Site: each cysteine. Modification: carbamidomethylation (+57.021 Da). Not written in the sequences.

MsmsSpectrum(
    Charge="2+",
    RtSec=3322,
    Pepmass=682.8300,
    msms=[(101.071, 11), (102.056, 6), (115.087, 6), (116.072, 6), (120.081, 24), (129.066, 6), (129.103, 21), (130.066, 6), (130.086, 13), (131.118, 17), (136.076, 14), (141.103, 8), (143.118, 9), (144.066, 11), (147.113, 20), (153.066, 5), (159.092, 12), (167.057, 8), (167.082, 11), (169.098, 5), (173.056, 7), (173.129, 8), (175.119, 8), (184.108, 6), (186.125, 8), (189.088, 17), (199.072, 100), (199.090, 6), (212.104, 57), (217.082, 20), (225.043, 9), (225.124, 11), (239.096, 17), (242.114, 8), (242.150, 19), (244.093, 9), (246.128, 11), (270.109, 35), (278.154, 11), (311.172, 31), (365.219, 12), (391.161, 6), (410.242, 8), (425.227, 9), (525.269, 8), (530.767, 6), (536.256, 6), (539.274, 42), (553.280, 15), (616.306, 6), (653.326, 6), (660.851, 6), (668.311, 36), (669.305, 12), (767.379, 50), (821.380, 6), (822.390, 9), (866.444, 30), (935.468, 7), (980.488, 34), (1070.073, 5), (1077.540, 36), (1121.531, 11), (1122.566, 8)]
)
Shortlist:
#1 DTAPNVVDQFMK (almost certain, 99%)
Elemental formula: C59H93N15O20S | Calculated mass: 1363.6442 Da | Mass error: +0.9 ppm | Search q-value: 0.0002 | Measured neutral mass: 1363.645 Da
Annotation: 147.113: y1; 278.154: y2; 425.227: y3; 553.280: y4; 668.311: y5; 767.379: y6; 866.444: y7; 980.488: y8; 1077.540: y9; 539.274: y9 2+; 217.082: b2; 129.103: y1-H2O; 130.086: y1-NH3; 536.256: y4-NH3; 530.767: y9-NH3 2+; 616.306: y11-H2O 2+; 199.072: b2-H2O; 270.109: b3-H2O; 189.088: a2; 141.103: internal AP-CO; 169.098: internal AP; 184.108: internal PN-CO; 212.104: internal PN; 244.093: internal DQ; 311.172: internal PNV; 391.161: internal DQF; 410.242: internal PNVV; 525.269: internal PNVVD; 653.326: internal PNVVDQ; 101.071: imm. Q; 120.081: imm. F

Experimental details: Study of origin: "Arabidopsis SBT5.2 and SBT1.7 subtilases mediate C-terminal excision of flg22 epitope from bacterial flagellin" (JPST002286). Recorded for this sample: organism: Arabidopsis thaliana; strain: Columbia; material: submerged culture medium; genotype: wild type; medium: B5 liquid medium with 1% sucrose; extract: Lys-C/trypsin digest. For digestion, trypsin was used. Fragmentation by HCD; spectra measured on Q Exactive.